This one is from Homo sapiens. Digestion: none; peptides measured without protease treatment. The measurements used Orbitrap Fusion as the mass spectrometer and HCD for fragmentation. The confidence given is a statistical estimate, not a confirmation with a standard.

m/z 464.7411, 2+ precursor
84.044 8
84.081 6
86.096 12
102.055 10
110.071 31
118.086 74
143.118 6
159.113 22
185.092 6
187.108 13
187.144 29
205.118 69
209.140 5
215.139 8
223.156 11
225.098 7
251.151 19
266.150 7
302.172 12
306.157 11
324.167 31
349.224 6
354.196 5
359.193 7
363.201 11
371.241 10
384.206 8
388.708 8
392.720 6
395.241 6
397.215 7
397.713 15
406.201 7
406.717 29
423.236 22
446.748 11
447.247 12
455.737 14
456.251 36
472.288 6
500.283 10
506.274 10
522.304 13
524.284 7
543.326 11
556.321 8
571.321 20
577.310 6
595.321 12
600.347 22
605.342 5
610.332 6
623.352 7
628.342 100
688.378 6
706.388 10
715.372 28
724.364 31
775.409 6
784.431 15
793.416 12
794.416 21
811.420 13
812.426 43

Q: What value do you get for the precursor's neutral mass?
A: That works out to 927.468 Da: (m/z − 1.00728) × 2.

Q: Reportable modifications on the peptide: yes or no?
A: No reportable modification.

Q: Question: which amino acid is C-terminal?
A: That is valine (V).

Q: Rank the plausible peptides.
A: HLTATAESV - 99%

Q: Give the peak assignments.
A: imm. E-H2O (84.044) | imm. L/I (86.096) | imm. E (102.055) | imm. H (110.071) | y1 (118.086) | y2-H2O (187.108) | y2 (205.118) | a2 (223.156) | b2 (251.151) | a4 (395.241) | b8²⁺ (406.201) | b4 (423.236) | p-H2O²⁺ (455.737) | b5-H2O (506.274) | b5 (524.284) | b6-H2O (577.310) | b6 (595.321) | b7 (724.364)
Probably mixed in: TLREAGPSV (2+, m/z 465.26): b2 (215.139) | y3 (302.172) | y4 (359.193) | b3 (371.241) | b4 (500.283) | b5 (571.321) | b6 (628.342) | y7 (715.372) | b8 (812.426)